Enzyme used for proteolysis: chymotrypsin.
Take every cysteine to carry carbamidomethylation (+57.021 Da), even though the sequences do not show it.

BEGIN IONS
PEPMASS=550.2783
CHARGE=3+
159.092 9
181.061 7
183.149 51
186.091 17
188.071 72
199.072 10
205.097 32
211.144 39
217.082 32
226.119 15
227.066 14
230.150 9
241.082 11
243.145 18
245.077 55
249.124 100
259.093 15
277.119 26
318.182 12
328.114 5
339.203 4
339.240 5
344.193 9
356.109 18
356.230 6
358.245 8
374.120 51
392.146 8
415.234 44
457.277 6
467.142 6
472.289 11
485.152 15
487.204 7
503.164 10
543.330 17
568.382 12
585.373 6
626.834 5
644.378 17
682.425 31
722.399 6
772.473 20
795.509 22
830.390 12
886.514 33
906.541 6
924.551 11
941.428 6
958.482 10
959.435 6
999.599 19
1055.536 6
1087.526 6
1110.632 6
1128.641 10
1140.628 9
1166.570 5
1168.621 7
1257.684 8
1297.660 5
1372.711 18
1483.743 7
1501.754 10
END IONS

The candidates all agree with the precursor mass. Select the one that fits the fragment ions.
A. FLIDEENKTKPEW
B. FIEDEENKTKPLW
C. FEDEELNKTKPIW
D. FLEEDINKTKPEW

Choose C, FEDEELNKTKPIW.

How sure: almost certain
Interpreted peaks: 205.097 (y1); 318.182 (y2); 415.234 (y3); 543.330 (y4); 644.378 (y5); 772.473 (y6); 886.514 (y7); 999.599 (y8); 1128.641 (y9); 1257.684 (y10); 1372.711 (y11); 1501.754 (y12); 277.119 (b2); 392.146 (b3); 1110.632 (y9-H2O); 1483.743 (y12-H2O); 249.124 (a2); 339.240 (KPI internal); 344.193 (NKT internal); 356.109 (EDE-H2O internal); 356.230 (LNK internal); 358.245 (KTK internal); 374.120 (EDE internal); 457.277 (LNKT internal); 472.289 (NKTK internal); 487.204 (DEEL internal); 503.164 (EDEE internal); 159.092 (Imm-W)